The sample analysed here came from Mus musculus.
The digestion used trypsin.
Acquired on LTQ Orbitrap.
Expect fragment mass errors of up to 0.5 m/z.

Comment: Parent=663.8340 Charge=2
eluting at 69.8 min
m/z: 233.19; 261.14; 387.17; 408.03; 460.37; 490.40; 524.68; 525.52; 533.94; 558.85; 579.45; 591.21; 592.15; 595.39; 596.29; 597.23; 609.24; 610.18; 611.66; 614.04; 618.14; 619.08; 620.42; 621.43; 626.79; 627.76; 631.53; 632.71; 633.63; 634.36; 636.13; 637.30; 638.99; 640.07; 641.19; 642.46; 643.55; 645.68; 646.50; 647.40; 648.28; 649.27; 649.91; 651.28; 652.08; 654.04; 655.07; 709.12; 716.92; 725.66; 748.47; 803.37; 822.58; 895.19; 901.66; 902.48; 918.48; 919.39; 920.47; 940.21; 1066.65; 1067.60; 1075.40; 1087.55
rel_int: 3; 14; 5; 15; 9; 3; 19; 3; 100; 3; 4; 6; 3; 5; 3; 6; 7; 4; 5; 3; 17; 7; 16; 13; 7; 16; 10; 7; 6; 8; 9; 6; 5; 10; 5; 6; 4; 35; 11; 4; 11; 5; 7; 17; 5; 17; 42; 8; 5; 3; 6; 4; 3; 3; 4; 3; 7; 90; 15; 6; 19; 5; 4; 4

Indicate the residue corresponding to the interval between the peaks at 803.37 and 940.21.
Gap of 136.84 observed, consistent with residue mass 137.06 for histidine (H).

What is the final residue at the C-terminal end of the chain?
K (lysine).

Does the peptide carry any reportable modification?
Yes. The peptide carries the following: a heavy SILAC label on K11.

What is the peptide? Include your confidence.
{"MEFPLNAHFSK[+6.0201]": "99%"}

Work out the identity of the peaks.
533.94 -> y9^2+, 919.39 -> y8, 655.07 -> prec-H2O^2+, 524.68 -> y9-H2O^2+, 1066.65 -> y9, 618.14 -> b5, 408.03 -> b3, 920.47 -> y8 isotope, 261.14 -> b2, 460.37 -> y8^2+, 619.08 -> b5 isotope, 940.21 -> b8, 387.17 -> y3, 1067.60 -> y9 isotope, 803.37 -> b7, 1087.55 -> b9

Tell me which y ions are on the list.
y3, y8 and y9.

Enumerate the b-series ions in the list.
b2, b3, b5, b7, b8 and b9.